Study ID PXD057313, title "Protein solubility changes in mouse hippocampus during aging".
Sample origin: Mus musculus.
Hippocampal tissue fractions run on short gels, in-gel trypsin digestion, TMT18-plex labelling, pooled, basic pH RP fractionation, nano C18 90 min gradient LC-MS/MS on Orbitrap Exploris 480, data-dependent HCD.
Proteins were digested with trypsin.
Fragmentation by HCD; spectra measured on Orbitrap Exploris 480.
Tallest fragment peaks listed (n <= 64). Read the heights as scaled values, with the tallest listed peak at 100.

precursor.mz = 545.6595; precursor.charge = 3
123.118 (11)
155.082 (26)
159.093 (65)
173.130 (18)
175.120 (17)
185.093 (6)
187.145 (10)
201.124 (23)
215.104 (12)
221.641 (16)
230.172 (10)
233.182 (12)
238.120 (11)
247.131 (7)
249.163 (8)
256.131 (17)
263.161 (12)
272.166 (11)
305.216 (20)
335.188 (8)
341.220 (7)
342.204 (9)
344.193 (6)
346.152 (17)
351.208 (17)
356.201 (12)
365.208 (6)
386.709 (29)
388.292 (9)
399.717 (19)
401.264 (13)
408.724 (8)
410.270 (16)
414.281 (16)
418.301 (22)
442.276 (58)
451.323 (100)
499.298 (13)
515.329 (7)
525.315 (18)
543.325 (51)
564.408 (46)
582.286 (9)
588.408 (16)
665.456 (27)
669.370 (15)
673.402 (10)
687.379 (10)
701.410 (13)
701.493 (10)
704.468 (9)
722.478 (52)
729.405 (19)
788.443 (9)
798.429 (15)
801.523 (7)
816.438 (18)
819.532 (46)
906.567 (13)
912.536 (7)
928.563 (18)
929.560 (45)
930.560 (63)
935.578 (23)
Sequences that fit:
#1 [TMTpro]-HTWSPGTLK[TMTpro] (almost certain)
Modified residues: a TMTpro tag on the N-terminus and a TMTpro tag on K9
Formula: C63[13C]14H121N15[15N]4O19
Precursor mass error: +7.9 ppm
Source protein: Synaptojanin-2 (Synj2, Q9D2G5)
Protein positions: 835-843
Organism: Mus musculus
Neutral mass: 1633.957 Da
Annotation:
y1: 451.323
immonium W: 159.093
b1: 442.276
y4: 722.478
b2: 543.325
y2: 564.408
y5: 819.532
y3: 665.456
int(PG): 155.082
whole tag: 305.216
b4-18^2: 399.717
b3: 729.405
b2-18: 525.315
b4: 816.438
int(PGT): 256.131
b1^2: 221.641
y5^2: 410.270
a1: 414.281
b4-18: 798.429
y6: 906.567
y5-18^2: 401.264
a3: 701.410
b3-18^2: 356.201
b2-18^2: 263.161
b2^2: 272.166
int(PGT-18): 238.120
y4-18: 704.468
a4: 788.443
b4^2: 408.724
y5-18: 801.523
a2: 515.329
b3^2: 365.208
int(SP): 185.093